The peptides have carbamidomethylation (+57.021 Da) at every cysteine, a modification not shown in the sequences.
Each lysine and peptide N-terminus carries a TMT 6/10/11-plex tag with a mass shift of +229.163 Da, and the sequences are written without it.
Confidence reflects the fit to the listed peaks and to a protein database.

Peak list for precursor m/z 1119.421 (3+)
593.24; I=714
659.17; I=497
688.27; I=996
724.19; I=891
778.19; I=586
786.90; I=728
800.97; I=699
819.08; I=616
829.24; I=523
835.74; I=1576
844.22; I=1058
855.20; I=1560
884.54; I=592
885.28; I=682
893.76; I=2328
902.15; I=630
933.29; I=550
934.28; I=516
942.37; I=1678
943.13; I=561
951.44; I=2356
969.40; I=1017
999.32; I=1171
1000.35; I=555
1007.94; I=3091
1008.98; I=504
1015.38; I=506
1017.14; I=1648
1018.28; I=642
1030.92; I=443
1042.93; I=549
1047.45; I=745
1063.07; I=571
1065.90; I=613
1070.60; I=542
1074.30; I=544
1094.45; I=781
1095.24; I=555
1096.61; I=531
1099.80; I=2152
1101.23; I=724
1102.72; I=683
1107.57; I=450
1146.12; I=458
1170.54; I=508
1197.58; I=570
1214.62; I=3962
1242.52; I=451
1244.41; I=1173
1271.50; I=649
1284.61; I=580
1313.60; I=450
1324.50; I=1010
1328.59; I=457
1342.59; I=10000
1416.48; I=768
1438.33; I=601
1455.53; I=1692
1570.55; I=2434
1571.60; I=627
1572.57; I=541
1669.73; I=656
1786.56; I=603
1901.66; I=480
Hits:
1) FSEMMNNMGGDEDVDLPEVDGADDDS[+79.9663]QD 0.99
Modified residues: phosphorylation on S26
Elemental formula: C128[13C]4H200N32[15N]O61PS3
Matched intensity: 61%
Bonds covered: 14 of 27
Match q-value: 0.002
Source protein: Prostaglandin E synthase 3 (PTGES3, Q15185)
Location: 123-150
Taxon: Homo sapiens
Precursor neutral mass: 3355.241 Da
Order not shown by the fragments: F1-E3, N7-M8, D11-D13, P17-V19, G21-D23, D24-D28
Fragment matches:
593.24; I=714 <b3>
659.17; I=497 <y5>
688.27; I=996 <?>
724.19; I=891 <b4>
778.19; I=586 <?>
786.90; I=728 <?>
800.97; I=699 <?>
819.08; I=616 <?>
829.24; I=523 <?>
835.74; I=1576 <?>
844.22; I=1058 <b13^2>
855.20; I=1560 <b5>
884.54; I=592 <?>
885.28; I=682 <?>
893.76; I=2328 <b14^2>
902.15; I=630 <y8>
933.29; I=550 <?>
934.28; I=516 <?>
942.37; I=1678 <b15-H2O^2>
943.13; I=561 <?>
951.44; I=2356 <b15^2 or b6-H2O>
969.40; I=1017 <b6>
999.32; I=1171 <?>
1000.35; I=555 <?>
1007.94; I=3091 <b16^2>
1008.98; I=504 <?>
1015.38; I=506 <?>
1017.14; I=1648 <y9>
1018.28; I=642 <?>
1030.92; I=443 <?>
1042.93; I=549 <?>
1047.45; I=745 <b17-H2O^2>
1063.07; I=571 <?>
1065.90; I=613 <?>
1070.60; I=542 <?>
1074.30; I=544 <?>
1094.45; I=781 <?>
1095.24; I=555 <?>
1096.61; I=531 <?>
1099.80; I=2152 <?>
1101.23; I=724 <?>
1102.72; I=683 <?>
1107.57; I=450 <?>
1146.12; I=458 <?>
1170.54; I=508 <b19^2>
1197.58; I=570 <?>
1214.62; I=3962 <b8>
1242.52; I=451 <?>
1244.41; I=1173 <y12-H3PO4>
1271.50; I=649 <b9>
1284.61; I=580 <?>
1313.60; I=450 <?>
1324.50; I=1010 <y12-H2O>
1328.59; I=457 <b10>
1342.59; I=10000 <y12>
1416.48; I=768 <?>
1438.33; I=601 <?>
1455.53; I=1692 <y13>
1570.55; I=2434 <y14>
1571.60; I=627 <?>
1572.57; I=541 <?>
1669.73; I=656 <?>
1786.56; I=603 <b14>
1901.66; I=480 <b15>

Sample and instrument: Species sampled: Homo sapiens. Recorded for this sample: strain: HEK293T; material: cells; extract: phosphopeptide enrichment (Fe-NTA); fraction: 3. Proteolysis: trypsin. The measurements used Orbitrap Fusion Lumos as the mass spectrometer and CID for fragmentation. Fragment masses are of low resolution, good to about 0.5 m/z.